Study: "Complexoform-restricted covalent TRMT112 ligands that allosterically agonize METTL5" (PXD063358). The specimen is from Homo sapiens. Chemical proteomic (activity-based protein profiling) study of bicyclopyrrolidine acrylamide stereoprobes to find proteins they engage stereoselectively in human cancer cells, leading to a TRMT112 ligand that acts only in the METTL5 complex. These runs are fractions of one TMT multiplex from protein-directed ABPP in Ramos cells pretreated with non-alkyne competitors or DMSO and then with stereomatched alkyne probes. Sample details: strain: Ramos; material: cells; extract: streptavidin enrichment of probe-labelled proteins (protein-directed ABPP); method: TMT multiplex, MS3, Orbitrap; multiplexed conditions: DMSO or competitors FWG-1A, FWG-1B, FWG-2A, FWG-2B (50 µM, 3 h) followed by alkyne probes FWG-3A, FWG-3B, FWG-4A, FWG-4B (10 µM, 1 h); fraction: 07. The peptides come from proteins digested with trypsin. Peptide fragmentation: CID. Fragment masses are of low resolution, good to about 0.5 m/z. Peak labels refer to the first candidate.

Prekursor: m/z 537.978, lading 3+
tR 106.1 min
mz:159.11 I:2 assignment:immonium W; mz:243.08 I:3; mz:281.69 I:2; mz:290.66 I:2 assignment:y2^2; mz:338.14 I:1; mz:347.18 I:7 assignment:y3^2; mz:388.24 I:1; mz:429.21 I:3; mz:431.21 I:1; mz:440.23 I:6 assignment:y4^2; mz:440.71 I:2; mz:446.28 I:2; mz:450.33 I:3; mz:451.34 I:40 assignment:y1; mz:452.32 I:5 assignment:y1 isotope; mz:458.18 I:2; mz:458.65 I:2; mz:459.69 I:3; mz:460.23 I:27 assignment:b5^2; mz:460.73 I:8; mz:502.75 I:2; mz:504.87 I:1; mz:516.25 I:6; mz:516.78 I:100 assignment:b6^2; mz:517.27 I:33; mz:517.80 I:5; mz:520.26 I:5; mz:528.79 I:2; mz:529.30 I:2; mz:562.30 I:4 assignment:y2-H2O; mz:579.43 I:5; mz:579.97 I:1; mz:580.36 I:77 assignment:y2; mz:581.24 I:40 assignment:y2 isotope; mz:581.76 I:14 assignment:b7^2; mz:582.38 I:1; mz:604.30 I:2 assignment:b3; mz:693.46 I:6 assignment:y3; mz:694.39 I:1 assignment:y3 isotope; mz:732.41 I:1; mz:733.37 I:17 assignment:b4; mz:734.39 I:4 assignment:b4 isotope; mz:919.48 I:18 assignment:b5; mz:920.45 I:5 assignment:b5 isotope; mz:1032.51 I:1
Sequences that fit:
1) [TMTpro]-DLAEWLEK[TMTpro], probability 99%
Mods: a TMTpro tag on the N-terminus and a TMTpro tag on K8
Elemental formula: C62[13C]14H120N12[15N]4O21
Backbone bonds with an ion: 5 of 7
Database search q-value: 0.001
Protein match: Acetyl-CoA carboxylase 1 (ACACA, Q13085)
Protein's organism: Homo sapiens